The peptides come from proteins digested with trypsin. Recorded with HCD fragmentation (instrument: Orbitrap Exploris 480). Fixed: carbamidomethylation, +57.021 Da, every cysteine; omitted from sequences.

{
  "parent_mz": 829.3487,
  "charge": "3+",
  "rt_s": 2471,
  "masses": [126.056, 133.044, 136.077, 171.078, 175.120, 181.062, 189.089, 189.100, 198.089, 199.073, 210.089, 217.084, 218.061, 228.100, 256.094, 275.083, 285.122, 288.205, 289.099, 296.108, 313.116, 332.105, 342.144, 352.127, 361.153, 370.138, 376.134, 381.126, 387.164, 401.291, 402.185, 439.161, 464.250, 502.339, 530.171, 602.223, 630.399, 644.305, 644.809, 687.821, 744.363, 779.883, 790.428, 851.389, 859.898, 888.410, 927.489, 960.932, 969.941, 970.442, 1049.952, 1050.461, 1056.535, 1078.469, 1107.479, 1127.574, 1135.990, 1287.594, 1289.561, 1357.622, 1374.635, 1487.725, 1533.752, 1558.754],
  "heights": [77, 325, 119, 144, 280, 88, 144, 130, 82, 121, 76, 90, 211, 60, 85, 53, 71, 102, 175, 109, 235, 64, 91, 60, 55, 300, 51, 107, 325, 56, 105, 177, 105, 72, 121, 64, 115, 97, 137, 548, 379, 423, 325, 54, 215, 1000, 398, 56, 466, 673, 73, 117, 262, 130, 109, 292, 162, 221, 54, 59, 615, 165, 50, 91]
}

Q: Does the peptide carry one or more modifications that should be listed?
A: No modifications to list.

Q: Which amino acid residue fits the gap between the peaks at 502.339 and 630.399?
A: The observed gap, 128.060, agrees with the residue mass of glutamine (Q), 128.059.

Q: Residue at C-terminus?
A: R, that is, arginine.

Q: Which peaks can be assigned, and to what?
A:
y1 +R: 175.120
y2 +L: 288.205
y3 +L: 401.291
y4 +T: 502.339
y5 +Q: 630.399
y6 +C: 790.428
y7 +H: 927.489
y7^2: 464.250
y8 +E: 1056.535
y9 +A: 1127.574
y10 +C: 1287.594
y10^2: 644.305
y11 +S: 1374.635
y11^2: 687.821
y12 +L: 1487.725
y12^2: 744.363
y13 +A: 1558.754
y13^2: 779.883
y14^2 +C: 859.898
y15^2 +G: 888.410
y16^2 +Y: 969.941
y17^2 +C: 1049.952
y18^2 +G: 1078.469
b2 +ES: 217.084
y14-17^2: 851.389
y16-18^2: 960.932
b2-18: 199.073
b3-18: 256.094
b4-18: 313.116
b5-18: 370.138
b6-18: 530.171
a2: 189.089
int. GC: 218.061
int. GGC: 275.083
int. CQ: 289.099
int. GGGC: 332.105
int. GCY: 381.126
int. GCAL: 402.185
imm(C(cam)): 133.044
imm(Y): 136.077
y10^2 isotope: 644.809
y16^2 isotope: 970.442
y17^2 isotope: 1050.461

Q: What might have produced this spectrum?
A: ESGGGCYGCALSCAEHCQTLLR
Probability correct: 0.99
Next best: n/a

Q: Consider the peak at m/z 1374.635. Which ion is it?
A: m/z 1374.635, ion y11, the last 11 residues (SCAEHCQTLLR), charge 1+.

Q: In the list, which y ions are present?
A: y1, y2, y3, y4, y5, y6, y7, y8, y9, y10, y11, y12, y13, y14, y15, y16, y17 and y18.

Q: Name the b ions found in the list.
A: b2.

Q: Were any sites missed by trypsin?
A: Missed cleavages: none.